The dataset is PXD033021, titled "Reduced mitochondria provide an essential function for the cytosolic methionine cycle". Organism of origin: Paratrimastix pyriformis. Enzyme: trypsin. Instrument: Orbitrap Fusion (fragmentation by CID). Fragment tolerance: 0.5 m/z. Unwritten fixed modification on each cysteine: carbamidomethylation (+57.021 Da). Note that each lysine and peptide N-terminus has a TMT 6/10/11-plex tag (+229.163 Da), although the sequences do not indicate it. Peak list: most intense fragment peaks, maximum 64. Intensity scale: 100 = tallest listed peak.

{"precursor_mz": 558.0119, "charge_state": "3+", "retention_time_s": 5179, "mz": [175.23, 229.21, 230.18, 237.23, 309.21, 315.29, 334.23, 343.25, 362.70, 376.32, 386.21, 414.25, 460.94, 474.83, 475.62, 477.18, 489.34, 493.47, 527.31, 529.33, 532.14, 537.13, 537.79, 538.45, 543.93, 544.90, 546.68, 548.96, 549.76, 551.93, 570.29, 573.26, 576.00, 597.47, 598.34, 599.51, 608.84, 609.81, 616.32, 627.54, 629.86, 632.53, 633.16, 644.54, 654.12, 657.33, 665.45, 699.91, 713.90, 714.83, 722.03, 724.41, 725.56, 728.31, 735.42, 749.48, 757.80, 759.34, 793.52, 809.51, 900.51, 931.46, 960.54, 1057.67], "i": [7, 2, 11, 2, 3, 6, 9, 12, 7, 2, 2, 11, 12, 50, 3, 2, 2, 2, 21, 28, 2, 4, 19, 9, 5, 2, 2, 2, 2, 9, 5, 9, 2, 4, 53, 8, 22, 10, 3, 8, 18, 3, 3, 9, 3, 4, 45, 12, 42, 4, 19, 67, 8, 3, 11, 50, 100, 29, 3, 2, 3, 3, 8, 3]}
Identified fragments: 175.23 = y1+ +R, 570.29 = y6+, 724.41 = y8+ +PG, 362.70 = y8++, 489.34 = y10++ +PR, 537.79 = y11++ +P, 573.26 = y12++ +A, 629.86 = y13++ +L, 665.45 = y14++ +A, 343.25 = b1+ +L, 414.25 = b2+ +A, 527.31 = b3+ +L, 598.34 = b4+ +A, 474.83 = b7++ +PPR, 608.84 = b11++, 657.33 = b12++ +P, 713.90 = b13++ +L, 749.48 = b14++ +A, 960.54 = y10-NH3+, 315.29 = a1+, 386.21 = a2+, 599.51 = b4+ M+1, 725.56 = y8+ M+1
First choice: LALAPPRPGGGPLAR
Confidence in the match: near certain
Alternatives: none
Modified residues: only the fixed ones; Calculated monoisotopic mass: 1671.0147 Da; Precursor mass error: -0.5 ppm; Explained intensity: 58%; Source protein: F-box domain-containing protein (PAPYR_180, A0ABQ8UV29); Organism: Paratrimastix pyriformis; Order not fixed by the main ion series: P6-R7, P8-G9